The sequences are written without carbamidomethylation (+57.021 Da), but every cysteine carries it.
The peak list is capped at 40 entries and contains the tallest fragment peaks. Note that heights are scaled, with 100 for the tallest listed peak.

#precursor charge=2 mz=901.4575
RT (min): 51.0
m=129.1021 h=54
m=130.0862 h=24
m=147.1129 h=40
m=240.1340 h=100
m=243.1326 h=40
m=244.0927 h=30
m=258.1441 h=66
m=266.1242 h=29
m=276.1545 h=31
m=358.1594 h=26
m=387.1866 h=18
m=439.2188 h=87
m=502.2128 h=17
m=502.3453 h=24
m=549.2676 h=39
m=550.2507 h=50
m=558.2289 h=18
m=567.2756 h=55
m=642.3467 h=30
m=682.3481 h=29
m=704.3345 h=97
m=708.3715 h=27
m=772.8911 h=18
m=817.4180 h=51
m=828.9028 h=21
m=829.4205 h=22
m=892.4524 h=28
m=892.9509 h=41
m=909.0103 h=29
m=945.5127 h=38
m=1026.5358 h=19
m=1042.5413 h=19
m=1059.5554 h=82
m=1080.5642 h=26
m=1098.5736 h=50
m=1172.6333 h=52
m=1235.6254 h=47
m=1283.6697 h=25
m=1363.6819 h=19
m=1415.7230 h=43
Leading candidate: GSLEDQLNKLHQYEK [near certain, 99%]
PTMs: none; Intensity explained: 91%; Bonds covered: 13 of 14; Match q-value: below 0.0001; Protein match: F-actin cross-linking protein (DPMN_090261, A0A9D4KXE1)
What each peak is: 129.1021 is y1-H2O; 130.0862 is y1-NH3; 147.1129 is y1; 240.1340 is b3-H2O; 243.1326 is int. LE; 244.0927 is int. DQ; 258.1441 is b3; 266.1242 is int. HQ; 276.1545 is y2; 358.1594 is int. LED; 387.1866 is b4; 439.2188 is y3; 502.2128 is b5; 549.2676 is y4-H2O; 550.2507 is y4-NH3; 558.2289 is int. HQYE; 567.2756 is y4; 682.3481 is b12^2+; 704.3345 is y5; 708.3715 is y11^2+; 772.8911 is y12^2+; 817.4180 is y6; 829.4205 is y13^2+; 892.4524 is precursor-H2O^2+; 892.9509 is precursor-H2O^2+ isotope; 945.5127 is y7; 1059.5554 is y8; 1080.5642 is b10-H2O; 1098.5736 is b10; 1172.6333 is y9; 1235.6254 is b11; 1283.6697 is y10-NH3; 1363.6819 is b12; 1415.7230 is y11

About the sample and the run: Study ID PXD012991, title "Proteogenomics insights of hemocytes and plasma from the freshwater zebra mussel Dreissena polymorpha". Species of origin: Dreissena polymorpha. Proteins were cut into peptides with trypsin. Spectrometer: Q Exactive.